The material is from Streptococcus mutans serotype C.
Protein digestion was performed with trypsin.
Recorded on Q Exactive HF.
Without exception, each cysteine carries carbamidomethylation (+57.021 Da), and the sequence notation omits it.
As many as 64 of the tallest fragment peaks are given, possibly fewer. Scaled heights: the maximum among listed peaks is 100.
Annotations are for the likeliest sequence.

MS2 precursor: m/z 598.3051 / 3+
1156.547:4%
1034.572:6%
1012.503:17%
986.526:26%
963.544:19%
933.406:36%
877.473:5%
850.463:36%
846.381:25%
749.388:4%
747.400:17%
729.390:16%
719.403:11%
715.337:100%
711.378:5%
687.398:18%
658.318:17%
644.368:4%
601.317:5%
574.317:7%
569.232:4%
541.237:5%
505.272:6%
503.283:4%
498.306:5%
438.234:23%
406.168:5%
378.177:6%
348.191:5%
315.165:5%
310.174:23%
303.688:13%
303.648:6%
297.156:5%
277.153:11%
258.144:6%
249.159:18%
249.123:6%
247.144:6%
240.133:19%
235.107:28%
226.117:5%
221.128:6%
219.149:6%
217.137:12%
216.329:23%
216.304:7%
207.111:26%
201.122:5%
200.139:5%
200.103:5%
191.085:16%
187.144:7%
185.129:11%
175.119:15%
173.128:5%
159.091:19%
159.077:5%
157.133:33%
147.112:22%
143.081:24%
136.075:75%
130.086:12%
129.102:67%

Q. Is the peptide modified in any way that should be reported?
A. Modifications to report: none.

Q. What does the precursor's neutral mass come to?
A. 1791.893 Da, calculated as (m/z − 1.00728) × 3.

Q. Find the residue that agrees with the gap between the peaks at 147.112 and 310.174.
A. That is a gap of 163.062, so it matches tyrosine (Y) (residue mass 163.063).

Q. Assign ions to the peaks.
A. y1-H2O 129.102 | y1-NH3 130.086 | imm. Y 136.075 | y1 147.112 | b2-H2O 240.133 | b2 258.144 | y2 310.174 | y4 438.234 | y6 658.318 | y7 715.337 | a7 719.403 | b7-H2O 729.390 | b7 747.400 | y8 846.381 | y9 933.406 | y12-H2O 1156.547

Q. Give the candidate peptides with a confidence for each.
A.
1) EKTFIAGLSMGGYGAYK: 99%